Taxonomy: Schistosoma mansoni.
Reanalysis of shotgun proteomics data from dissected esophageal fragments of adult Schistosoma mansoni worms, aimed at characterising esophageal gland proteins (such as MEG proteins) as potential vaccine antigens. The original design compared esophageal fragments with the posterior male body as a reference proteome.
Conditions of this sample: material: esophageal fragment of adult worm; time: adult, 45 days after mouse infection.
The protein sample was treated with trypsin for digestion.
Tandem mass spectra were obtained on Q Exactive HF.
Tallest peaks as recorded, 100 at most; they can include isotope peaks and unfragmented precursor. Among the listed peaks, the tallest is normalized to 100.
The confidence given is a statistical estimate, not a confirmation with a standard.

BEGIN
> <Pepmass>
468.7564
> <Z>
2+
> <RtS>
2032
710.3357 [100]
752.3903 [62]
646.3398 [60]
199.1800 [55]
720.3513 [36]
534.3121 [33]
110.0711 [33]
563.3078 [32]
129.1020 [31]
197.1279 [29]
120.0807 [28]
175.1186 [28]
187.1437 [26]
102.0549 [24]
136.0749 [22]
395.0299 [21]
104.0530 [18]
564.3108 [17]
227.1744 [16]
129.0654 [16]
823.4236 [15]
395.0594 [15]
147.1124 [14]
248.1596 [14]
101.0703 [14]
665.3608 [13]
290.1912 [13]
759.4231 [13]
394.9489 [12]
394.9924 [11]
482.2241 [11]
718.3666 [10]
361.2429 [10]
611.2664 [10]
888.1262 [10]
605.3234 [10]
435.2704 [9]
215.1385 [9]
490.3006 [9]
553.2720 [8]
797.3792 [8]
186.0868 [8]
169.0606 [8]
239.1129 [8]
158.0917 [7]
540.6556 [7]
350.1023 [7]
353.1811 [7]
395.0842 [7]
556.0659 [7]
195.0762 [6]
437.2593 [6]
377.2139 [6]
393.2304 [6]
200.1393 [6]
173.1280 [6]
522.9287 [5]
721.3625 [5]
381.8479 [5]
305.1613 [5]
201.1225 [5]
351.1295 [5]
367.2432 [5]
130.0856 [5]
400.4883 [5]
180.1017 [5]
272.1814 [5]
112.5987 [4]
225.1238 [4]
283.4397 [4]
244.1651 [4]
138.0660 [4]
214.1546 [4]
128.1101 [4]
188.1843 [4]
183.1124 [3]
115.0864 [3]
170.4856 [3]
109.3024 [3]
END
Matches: {"LLM(ox)SDLTK": 0.99}
Calculated mass: 935.4998 Da
Precursor mass error: -1.6 ppm
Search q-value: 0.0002
Precursor neutral mass: 935.498 Da
Peak assignments:
104.0530: immonium M
129.1020: y1-H2O
130.0856: y1-NH3
147.1124: y1
199.1800: a2
227.1744: b2
248.1596: y2
350.1023: M(ox)SD internal
361.2429: y3
646.3398: y6-CH4SO
710.3357: y6
759.4231: y7-CH4SO
823.4236: y7